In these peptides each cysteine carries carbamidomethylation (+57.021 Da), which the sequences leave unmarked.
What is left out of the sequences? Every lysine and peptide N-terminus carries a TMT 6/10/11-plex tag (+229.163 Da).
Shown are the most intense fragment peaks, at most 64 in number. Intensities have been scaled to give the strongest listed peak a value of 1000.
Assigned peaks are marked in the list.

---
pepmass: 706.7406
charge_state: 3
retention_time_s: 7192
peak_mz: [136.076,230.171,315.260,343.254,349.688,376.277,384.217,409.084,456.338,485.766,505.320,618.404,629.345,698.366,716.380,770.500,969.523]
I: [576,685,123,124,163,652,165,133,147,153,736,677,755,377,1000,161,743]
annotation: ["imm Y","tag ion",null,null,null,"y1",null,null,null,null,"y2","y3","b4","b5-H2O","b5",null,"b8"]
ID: GLNDSPVGLAAYILEK
Confidence: 90%
Formula: C91[13C]8H162N20[15N]2O28 | Monoisotopic mass: 2117.2138 Da | Precursor error: -6.5 ppm | Matched intensity: 84% | Observed mass: 2117.200 Da

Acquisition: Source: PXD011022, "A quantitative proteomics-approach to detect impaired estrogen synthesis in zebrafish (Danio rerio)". The sample was taken from Danio rerio. The proteins had been digested by trypsin. Acquisition was done on Q Exactive.